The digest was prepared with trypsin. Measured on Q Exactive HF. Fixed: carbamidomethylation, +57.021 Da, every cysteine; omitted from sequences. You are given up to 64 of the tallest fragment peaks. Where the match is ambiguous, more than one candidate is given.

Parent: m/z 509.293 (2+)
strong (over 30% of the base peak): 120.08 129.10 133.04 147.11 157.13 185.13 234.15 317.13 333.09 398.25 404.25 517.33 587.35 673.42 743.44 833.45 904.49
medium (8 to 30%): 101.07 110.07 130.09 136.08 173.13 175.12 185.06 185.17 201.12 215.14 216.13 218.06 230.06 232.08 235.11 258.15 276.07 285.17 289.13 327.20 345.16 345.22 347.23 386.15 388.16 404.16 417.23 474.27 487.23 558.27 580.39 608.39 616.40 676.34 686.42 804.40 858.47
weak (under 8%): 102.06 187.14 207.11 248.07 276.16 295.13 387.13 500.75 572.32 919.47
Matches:
1. LACGVIGISK (prob. 99%)
Chemical formula: C44H80N12O13S
Matched intensity: 50%
Bonds covered: 9 of 9
Order not fixed by the main ion series: none
Assigned peaks: 129.10 y1-H2O | 130.09 y1-NH3 | 133.04 immonium C(cam) | 147.11 y1 | 157.13 a2 | 185.13 b2 | 216.13 y2-H2O | 234.15 y2 | 258.15 GIS internal | 317.13 CGV internal | 327.20 GVIG internal | 345.16 b3 | 347.23 y3 | 388.16 ACGV internal | 404.25 y4 | 417.23 y8^2 | 517.33 y5 | 616.40 y6 | 673.42 y7 | 833.45 y8 | 904.49 y9